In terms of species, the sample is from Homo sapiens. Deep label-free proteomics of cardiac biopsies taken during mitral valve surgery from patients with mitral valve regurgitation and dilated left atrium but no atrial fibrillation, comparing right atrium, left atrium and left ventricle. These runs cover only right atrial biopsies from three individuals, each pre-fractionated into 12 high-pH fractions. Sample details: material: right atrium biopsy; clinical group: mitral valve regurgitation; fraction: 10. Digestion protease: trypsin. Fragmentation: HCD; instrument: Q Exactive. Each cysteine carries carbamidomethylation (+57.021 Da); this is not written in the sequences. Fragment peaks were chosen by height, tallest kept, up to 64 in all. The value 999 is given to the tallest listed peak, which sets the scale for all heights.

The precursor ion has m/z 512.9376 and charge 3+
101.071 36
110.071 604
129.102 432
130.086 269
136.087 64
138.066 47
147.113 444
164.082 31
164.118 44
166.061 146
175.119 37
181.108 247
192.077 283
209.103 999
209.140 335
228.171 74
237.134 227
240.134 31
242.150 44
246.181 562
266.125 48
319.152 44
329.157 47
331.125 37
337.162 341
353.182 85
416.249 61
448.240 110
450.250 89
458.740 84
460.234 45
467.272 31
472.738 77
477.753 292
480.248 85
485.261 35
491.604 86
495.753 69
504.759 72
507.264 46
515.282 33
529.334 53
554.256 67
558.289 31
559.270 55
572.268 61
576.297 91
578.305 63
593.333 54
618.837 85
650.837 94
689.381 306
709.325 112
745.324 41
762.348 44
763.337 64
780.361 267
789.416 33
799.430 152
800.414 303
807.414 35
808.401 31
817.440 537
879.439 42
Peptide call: HVKEAQNHISM[+15.9949]VK (0.99)
Modifications: oxidation on M11
Error: +2.0 ppm
Intensity explained: 39%
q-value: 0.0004
Protein: Nebulette (NEBL, O76041)
Order not shown by the fragments: H1-V2, K3-N7, S10-M11
Ions assigned:
101.071 36 imm. Q
110.071 604 imm. H
129.102 432 y(1)-18
130.086 269 y(1)-17
136.087 64 ?
138.066 47 ?
147.113 444 y(1)
164.082 31 ?
164.118 44 ?
166.061 146 ?
175.119 37 ?
181.108 247 ?
192.077 283 ?
209.103 999 ?
209.140 335 a(2)
228.171 74 y(2)-18
237.134 227 b(2)
240.134 31 ?
242.150 44 ?
246.181 562 y(2)
266.125 48 ?
319.152 44 ?
329.157 47 ?
331.125 37 ?
337.162 341 ?
353.182 85 ?
416.249 61 y(4)-64
448.240 110 ?
450.250 89 ?
458.740 84 ?
460.234 45 ?
467.272 31 ?
472.738 77 b(8)^2
477.753 292 ?
480.248 85 y(4)
485.261 35 ?
491.604 86 prec-64^3
495.753 69 ?
504.759 72 ?
507.264 46 prec-17^3
515.282 33 ?
529.334 53 y(5)-64
554.256 67 ?
558.289 31 ?
559.270 55 ?
572.268 61 ?
576.297 91 ?
578.305 63 ?
593.333 54 y(5)
618.837 85 y(11)-64^2
650.837 94 y(11)^2
689.381 306 ?
709.325 112 ?
745.324 41 ?
762.348 44 ?
763.337 64 ?
780.361 267 ?
789.416 33 ?
799.430 152 ?
800.414 303 ?
807.414 35 b(7)
808.401 31 ?
817.440 537 ?
879.439 42 ?